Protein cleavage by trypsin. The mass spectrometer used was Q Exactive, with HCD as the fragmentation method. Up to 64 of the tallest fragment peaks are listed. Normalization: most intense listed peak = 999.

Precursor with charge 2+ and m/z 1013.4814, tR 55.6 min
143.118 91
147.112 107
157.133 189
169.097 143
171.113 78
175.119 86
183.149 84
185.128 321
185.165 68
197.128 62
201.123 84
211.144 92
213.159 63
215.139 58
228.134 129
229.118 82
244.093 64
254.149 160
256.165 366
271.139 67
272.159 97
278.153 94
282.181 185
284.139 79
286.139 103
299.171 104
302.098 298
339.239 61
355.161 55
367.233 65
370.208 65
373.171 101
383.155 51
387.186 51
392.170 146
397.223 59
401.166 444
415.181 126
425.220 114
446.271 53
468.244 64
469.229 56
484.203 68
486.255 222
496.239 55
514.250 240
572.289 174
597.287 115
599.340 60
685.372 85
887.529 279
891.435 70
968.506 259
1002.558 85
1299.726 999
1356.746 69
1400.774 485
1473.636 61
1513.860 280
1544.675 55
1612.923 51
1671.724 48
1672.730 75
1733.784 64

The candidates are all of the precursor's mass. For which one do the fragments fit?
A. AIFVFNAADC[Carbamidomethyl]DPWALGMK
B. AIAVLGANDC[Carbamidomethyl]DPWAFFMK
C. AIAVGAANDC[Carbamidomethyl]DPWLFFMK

Answer: C

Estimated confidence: 99%
Matched peaks: y1 at 147.11; y2 at 278.15; y3 at 425.22; y4 at 572.29; y5 at 685.37; y7 at 968.51; y14 at 1671.72; b2 at 185.13; b3 at 256.17; a2 at 157.13; AVG internal at 228.13; AVGA internal at 299.17; PWL internal at 397.22; y14+i at 1672.73